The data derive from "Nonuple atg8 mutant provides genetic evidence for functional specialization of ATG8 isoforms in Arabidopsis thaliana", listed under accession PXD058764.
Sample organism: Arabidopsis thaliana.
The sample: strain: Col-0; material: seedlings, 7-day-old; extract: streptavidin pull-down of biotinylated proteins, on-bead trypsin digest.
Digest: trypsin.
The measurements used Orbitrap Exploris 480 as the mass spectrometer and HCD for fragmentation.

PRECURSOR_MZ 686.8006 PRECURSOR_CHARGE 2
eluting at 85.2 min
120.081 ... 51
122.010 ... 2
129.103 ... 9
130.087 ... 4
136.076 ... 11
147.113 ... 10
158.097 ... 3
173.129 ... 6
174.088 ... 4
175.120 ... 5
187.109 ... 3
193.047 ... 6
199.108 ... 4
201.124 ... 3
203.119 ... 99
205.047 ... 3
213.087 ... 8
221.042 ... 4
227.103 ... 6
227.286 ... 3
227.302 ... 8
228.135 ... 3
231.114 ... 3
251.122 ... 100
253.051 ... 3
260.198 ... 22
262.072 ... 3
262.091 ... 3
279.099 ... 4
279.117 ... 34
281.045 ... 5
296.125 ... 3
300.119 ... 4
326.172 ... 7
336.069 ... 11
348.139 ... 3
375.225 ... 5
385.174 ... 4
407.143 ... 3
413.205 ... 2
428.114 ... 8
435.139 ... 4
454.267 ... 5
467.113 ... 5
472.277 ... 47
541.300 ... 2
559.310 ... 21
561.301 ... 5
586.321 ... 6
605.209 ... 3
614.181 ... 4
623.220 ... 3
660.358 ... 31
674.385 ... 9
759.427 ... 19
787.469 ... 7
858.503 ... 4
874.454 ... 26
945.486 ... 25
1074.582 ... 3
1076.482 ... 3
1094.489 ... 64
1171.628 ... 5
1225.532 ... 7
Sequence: FMC(+45.99)ADVTSPDLK, probability 99%
Modifications: methylthio (MMTS) blocking on C3
Formula: C58H93N13O19S3
Calculated mass: 1371.5873 Da
Mass error: -0.5 ppm
Explained intensity: 71%
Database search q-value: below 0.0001
Identified fragments:
F immonium 120.081
y1-H2O 129.103
y1-NH3 130.087
y1 147.113
int(VT-CO) 173.129
int(C(+45.99)A-CO) 193.047
int(VT) 201.124
int(PD) 213.087
int(C(+45.99)A) 221.042
a2 251.122
int(MC(+45.99)-CO) 253.051
y2 260.198
b2 279.117
int(MC(+45.99)) 281.045
int(SPD) 300.119
int(PDL) 326.172
int(C(+45.99)AD) 336.069
y3 375.225
int(SPDL) 413.205
b3 428.114
int(C(+45.99)ADV) 435.139
y4-H2O 454.267
int(MC(+45.99)AD) 467.113
y4 472.277
y5-H2O 541.300
y5 559.310
b5 614.181
y6 660.358
y7 759.427
y8 874.454
y9 945.486
y10-H2O 1076.482
y10 1094.489
y11 1225.532